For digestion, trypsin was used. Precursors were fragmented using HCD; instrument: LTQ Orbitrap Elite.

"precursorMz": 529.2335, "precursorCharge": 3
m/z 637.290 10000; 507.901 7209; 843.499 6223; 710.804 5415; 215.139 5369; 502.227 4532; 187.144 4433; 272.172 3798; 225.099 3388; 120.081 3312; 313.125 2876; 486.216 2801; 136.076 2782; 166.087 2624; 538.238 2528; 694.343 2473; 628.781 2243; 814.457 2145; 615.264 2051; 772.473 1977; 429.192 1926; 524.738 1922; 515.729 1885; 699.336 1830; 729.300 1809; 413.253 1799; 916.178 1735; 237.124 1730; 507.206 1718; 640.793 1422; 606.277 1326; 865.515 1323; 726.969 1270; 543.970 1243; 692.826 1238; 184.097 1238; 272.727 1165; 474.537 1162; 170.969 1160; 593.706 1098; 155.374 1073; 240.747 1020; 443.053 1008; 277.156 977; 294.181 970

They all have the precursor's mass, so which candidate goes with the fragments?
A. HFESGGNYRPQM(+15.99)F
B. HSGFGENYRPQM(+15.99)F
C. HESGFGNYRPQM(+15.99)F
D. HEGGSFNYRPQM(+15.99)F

Candidate B, HSGFGENYRPQM(+15.99)F. A count of matched b and y ions gives 10 for A, 12 for B, 10 for C and 10 for D.

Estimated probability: 99%
Peak identities: 637.29 b_11²⁺ | 507.90 precursor-CH4SO³⁺ | 710.80 b_12²⁺ | 225.10 b_2 | 120.08 imm(F) | 313.13 y_2 | 486.22 b_5 | 136.08 imm(Y) | 166.09 y_1 | 538.24 y_4 | 694.34 y_5 | 628.78 b_11-NH3²⁺ | 615.26 b_6 | 429.19 b_4 | 524.74 b_9²⁺ | 515.73 b_9-H2O²⁺ | 729.30 b_7